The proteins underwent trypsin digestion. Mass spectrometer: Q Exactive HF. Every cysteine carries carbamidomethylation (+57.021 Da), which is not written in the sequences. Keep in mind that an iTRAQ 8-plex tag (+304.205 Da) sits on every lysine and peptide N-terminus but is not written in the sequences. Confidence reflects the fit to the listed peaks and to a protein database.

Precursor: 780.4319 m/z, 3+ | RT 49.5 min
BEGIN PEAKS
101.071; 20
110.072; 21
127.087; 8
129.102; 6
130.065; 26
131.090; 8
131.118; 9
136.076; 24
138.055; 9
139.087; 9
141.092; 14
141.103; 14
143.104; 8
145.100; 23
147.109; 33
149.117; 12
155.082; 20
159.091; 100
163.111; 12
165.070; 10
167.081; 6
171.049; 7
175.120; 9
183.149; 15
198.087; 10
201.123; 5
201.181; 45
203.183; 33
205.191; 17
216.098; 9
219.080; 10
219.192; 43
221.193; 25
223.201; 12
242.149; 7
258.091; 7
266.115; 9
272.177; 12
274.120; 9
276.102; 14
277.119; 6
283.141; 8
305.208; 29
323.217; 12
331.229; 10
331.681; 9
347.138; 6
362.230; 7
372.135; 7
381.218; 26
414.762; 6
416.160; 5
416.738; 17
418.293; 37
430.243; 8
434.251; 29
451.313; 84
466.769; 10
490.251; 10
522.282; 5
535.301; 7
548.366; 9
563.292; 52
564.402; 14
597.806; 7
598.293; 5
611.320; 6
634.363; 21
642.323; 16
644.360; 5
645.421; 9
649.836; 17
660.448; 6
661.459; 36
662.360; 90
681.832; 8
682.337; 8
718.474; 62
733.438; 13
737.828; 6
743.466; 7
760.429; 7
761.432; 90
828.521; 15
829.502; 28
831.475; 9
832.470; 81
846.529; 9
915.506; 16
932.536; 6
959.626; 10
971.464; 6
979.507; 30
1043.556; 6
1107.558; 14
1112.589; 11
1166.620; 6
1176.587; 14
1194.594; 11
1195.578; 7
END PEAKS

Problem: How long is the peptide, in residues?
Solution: Peptide length = 15 residues.

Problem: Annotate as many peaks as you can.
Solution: 101.071 [imm(Q)]; 127.087 [internal-GP-CO]; 155.082 [internal-GP]; 159.091 [imm(W)]; 198.087 [internal-QS-H2O]; 216.098 [internal-QS]; 219.080 [internal-AM(ox)]; 242.149 [internal-LQ]; 276.102 [internal-M(ox)Q]; 283.141 [internal-QGP]; 331.229 [y3++]; 347.138 [internal-AM(ox)Q]; 434.251 [b1+]; 451.313 [y1+]; 535.301 [a2+]; 563.292 [b2+]; 564.402 [y2+]; 634.363 [a3+]; 644.360 [b3-H2O+]; 661.459 [y3+]; 662.360 [b3+]; 718.474 [y4+]; 733.438 [a4+]; 761.432 [b4+]; 829.502 [y5-NH3+]; 832.470 [b5+]; 846.529 [y5+]; 915.506 [b6-CH4SO+]; 959.626 [y6+]; 979.507 [b6+]; 1107.558 [b7+]; 1176.587 [b8-H2O+]; 1194.594 [b8+]

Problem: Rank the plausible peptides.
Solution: EEVVAM(ox)QSWLQGPLK
Match probability: 0.99

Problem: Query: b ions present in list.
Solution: b1, b2, b3, b4, b5, b6, b7 and b8.

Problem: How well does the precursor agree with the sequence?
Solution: m/z (calc) = 780.4345; error = -3.3 ppm.